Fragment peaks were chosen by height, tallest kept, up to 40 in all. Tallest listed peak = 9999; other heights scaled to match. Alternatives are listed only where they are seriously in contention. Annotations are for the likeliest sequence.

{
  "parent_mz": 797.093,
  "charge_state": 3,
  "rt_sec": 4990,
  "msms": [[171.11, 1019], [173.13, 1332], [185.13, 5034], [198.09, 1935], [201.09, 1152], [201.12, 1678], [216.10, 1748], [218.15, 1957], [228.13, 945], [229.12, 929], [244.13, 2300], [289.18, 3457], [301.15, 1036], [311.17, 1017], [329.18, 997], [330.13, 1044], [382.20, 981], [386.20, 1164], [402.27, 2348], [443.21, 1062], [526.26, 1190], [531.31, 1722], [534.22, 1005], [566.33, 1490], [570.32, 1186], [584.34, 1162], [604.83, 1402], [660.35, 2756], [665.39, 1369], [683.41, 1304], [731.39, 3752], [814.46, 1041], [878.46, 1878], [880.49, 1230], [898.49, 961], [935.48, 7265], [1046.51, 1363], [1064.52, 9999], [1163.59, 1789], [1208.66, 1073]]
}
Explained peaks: [(218.15, "y(2) +AK"), (289.18, "y(3) +A"), (402.27, "y(4) +I"), (531.31, "y(5) +E"), (660.35, "y(6) +E"), (731.39, "y(7) +A"), (878.46, "y(8) +F"), (935.48, "y(9) +G"), (1064.52, "y(10) +E"), (1163.59, "y(11) +V"), (185.13, "b(2) +LA"), (584.34, "b(7)"), (683.41, "b(8) +V"), (898.49, "b(11) +GTG"), (201.12, "y(2)-NH3"), (1046.51, "y(10)-H2O"), (566.33, "b(7)-H2O"), (665.39, "b(8)-H2O"), (880.49, "b(11)-H2O"), (1208.66, "b(14)-H2O"), (171.11, "int LG"), (198.09, "int NT-H2O"), (201.09, "int AE"), (216.10, "int NT"), (228.13, "int LN"), (229.12, "int VE"), (311.17, "int LNT-H2O"), (329.18, "int LNT"), (330.13, "int AEE"), (386.20, "int TGLN"), (443.21, "int AEEI")]
Match: LALGGTAVGTGLNTVEGFAEEIAAK
Confidence: very strong, 99%
Alternative assignments: none close
Molecular formula: C105H173N27O36
From protein: fumarate hydratase (Fum, B7G0H8)
Location: 217-241
Neutral mass: 2388.257 Da

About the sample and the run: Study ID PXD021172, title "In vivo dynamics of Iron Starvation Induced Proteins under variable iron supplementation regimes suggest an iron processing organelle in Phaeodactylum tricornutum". Sample from Phaeodactylum tricornutum. Sample conditions: material: cells. Digestion: trypsin. These spectra were measured on Q Exactive Plus.